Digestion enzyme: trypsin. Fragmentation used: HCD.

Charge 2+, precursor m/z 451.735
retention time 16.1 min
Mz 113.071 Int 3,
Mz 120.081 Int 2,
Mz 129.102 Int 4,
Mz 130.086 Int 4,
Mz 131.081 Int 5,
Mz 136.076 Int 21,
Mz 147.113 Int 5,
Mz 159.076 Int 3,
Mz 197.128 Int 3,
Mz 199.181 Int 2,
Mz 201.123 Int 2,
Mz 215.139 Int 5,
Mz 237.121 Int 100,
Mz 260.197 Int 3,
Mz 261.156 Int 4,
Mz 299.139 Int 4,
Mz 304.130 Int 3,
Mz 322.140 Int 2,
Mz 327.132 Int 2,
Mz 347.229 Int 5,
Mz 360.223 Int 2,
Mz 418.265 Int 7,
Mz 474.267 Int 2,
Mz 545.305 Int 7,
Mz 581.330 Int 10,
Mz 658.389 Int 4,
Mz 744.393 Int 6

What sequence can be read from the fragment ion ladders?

Precursor m/z 451.735 at 2+ works out to 901.455 Da neutral mass.

The y series is read from the C-terminus and starts from water plus a proton (19.018):
y1 147.113: +128.095 = K
y2 260.197: +113.084 = L/I
y3 347.229: +87.032 = S
y4 418.265: +71.036 = A
y5 581.330: +163.065 = Y
y6 744.393: +163.063 = Y
Remaining mass between the last y ion and MH+: 158.07 = a gap consistent with A + S, or G + T

b ladder, read from the N-terminal end, beginning with a proton (1.007):
b2 159.076: +158.069 = a gap consistent with A + S, or G + T
b3 322.140: +163.064 = Y

From these steps alone: [158.069]YYASLK. Each L may be isoleucine.

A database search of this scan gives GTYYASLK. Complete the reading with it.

Gap 158.069 -> GT (158.069)
Calculated mass 901.455 Da; observed 901.455 Da.

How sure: secure
Assignments:
129.102 → y1-H2O
130.086 → y1-NH3
131.081 → a2
136.076 → immonium Y
147.113 → y1
159.076 → b2
201.123 → y4-NH3^2+
260.197 → y2
304.130 → b3-H2O
322.140 → b3
347.229 → y3
418.265 → y4
581.330 → y5
744.393 → y6